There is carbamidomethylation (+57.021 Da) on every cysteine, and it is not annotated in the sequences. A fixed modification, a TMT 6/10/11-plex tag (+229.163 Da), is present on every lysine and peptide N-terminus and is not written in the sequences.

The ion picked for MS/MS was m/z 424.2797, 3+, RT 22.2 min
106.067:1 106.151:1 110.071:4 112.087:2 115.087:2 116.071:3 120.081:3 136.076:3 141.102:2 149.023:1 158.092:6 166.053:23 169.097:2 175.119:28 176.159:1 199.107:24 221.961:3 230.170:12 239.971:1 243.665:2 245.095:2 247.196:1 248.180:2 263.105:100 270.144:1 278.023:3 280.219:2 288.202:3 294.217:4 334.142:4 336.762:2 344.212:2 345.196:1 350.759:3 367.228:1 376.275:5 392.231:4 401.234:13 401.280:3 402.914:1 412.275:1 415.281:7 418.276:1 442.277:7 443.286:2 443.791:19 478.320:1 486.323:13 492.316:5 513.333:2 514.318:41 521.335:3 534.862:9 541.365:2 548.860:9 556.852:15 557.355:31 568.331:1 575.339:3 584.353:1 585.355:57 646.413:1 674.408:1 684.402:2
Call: KLEGPLR (0.99)
Theoretical neutral mass: 1269.8175 Da | Mass error: -0.1 ppm | Explained intensity: 21% | Bonds covered: 6 of 6 | Residues whose order the peaks leave open: none
Peak assignments:
112.087: R-17 immonium
158.092: y1-17
175.119: y1
230.170: cleaved tag
288.202: y2
294.217: b1^2
350.759: b2^2
415.281: b3^2
418.276: precursor-18^3
442.277: y4
443.791: b4^2
492.316: b5^2
548.860: b6^2
684.402: y6

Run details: Sample organism: Oceanidesulfovibrio marinus. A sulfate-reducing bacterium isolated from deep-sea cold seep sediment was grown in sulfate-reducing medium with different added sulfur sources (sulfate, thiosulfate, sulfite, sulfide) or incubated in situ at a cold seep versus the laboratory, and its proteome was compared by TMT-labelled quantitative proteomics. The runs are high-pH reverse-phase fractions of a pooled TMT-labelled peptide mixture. Sample details: run type: fraction series; strain: CS1; material: cells. The enzyme used for digestion was trypsin. The spectra come from Q Exactive Plus, and fragmentation was by HCD.